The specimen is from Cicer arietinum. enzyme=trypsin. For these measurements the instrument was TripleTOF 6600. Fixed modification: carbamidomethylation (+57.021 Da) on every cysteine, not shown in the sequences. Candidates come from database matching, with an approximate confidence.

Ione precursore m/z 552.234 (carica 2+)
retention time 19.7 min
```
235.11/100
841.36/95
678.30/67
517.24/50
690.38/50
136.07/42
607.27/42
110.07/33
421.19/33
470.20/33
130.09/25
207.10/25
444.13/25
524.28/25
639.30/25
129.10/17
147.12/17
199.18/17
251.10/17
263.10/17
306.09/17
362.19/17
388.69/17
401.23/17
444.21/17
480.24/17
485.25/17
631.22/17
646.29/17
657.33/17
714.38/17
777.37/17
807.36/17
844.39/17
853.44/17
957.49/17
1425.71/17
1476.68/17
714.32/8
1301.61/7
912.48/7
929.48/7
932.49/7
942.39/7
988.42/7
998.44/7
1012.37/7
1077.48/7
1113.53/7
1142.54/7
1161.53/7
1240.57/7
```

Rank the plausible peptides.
{"DFYAHCYK": "99%"}

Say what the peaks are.
235.11 is a2, 841.36 is y6, 678.30 is y5, 136.07 is Y immonium, 607.27 is y4, 110.07 is H immonium, 421.19 is y6 2+, 470.20 is y3, 147.12 is y1, 263.10 is b2, 988.42 is y7

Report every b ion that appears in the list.
b2.

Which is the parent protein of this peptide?
1-aminocyclopropane-1-carboxylate oxidase homolog 1-like (LOC101507993, A0A1S2XMZ9), residues 346 to 353.

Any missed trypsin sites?
Count: 0.